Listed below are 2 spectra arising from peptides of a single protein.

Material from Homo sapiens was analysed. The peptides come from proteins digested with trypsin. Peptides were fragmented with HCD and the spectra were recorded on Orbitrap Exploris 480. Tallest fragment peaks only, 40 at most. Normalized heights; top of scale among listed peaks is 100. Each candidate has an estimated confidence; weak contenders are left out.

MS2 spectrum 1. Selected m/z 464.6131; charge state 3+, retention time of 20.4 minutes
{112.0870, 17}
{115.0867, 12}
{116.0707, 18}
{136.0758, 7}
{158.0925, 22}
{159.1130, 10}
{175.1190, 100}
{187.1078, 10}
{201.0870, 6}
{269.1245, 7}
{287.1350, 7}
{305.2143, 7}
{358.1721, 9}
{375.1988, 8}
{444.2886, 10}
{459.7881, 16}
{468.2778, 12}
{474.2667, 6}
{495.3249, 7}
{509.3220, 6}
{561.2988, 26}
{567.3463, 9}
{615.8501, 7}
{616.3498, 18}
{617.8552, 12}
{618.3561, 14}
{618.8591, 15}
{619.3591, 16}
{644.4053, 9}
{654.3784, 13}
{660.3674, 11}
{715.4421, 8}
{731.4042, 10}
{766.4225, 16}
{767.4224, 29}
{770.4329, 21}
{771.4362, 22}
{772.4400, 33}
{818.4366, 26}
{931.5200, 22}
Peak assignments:
175.1190 y1 +R
375.1988 y3 +AE
474.2667 y4 +V
561.2988 y5 +S
660.3674 y6 +V
731.4042 y7 +A
818.4366 y8 +S
931.5200 y9 +I
459.7881 b6^2
509.3220 b7^2 +V
158.0925 y1-NH3
287.1350 y2-NH3
358.1721 y3-NH3
644.4053 b3-NH3
715.4421 b4-NH3
159.1130 VS-CO internal
187.1078 VS internal
201.0870 AE internal
112.0870 Imm-R-NH3
305.2143 cleaved tag
Rank 1: [TMTpro]-RISAVSVAER
Posterior probability: 0.99

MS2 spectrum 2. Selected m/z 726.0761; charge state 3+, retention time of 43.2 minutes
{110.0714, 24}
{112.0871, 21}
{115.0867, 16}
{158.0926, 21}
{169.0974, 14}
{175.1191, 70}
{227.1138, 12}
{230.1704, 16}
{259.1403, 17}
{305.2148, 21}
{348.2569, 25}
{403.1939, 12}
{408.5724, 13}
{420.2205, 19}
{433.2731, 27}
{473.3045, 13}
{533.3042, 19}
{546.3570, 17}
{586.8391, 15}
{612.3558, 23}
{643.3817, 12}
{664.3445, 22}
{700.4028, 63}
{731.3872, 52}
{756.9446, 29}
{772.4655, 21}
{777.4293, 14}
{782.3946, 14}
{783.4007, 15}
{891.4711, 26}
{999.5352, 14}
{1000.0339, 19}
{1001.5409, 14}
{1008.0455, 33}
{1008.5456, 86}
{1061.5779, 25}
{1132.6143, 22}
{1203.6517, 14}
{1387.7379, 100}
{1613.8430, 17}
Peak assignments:
175.1191 y1 +R
420.2205 y4 +GST
533.3042 y5 +I
664.3445 y6 +M
777.4293 y7 +L
891.4711 y8 +N
1061.5779 y10 +GI
1132.6143 y11 +A
1203.6517 y12 +A
1387.7379 y14 +PS
433.2731 b1 +[TMTpro]-Q
546.3570 b2 +I
586.8391 b9^2
643.3817 b10^2 +I
700.4028 b11^2 +N
756.9446 b12^2 +L
158.0926 y1-NH3
259.1403 y2-NH3
403.1939 y4-NH3
1613.8430 y16-NH3
772.4655 b4-NH3
112.0871 Imm-R-NH3
305.2148 cleaved tag
Rank 1: [TMTpro]-QISRPSAAGINLMIGSTR
Posterior probability: 0.99

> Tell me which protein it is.
ATP-dependent RNA helicase A (DHX9, Q08211).

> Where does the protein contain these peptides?
RISAVSVAER (447-456), QISRPSAAGINLMIGSTR (1137-1154).

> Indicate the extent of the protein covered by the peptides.
Together they cover 28 out of 1270 residues (2%).